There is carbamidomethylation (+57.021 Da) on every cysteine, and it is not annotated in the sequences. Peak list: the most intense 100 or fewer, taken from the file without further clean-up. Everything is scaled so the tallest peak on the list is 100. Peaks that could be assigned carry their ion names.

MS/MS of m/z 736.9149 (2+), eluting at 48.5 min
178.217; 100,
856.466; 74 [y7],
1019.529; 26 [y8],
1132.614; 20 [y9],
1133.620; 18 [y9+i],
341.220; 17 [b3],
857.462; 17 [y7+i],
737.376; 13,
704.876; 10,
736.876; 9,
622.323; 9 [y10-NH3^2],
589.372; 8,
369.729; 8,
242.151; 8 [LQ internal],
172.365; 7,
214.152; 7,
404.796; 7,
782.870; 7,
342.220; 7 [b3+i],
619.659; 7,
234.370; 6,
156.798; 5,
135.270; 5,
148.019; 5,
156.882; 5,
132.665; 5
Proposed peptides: {"VLQLYPNNK[GG]AAK": 0.75, "VLQLYPNNKAAK[GG]": 0.15}
The peaks do not settle the modification site.
Protein: Peptidyl-prolyl cis-trans isomerase FKBP4 (FKBP4, Q02790); Location: 379-390; Organism: Homo sapiens

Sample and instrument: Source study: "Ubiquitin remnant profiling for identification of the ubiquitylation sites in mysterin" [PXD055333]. Organism of origin: Homo sapiens. Conditions of this sample: strain: HEK293T; material: cells; extract: K-ε-GG ubiquitin remnant peptide enrichment. Digestion protease: trypsin. Spectra were recorded on Orbitrap Fusion Lumos using HCD fragmentation.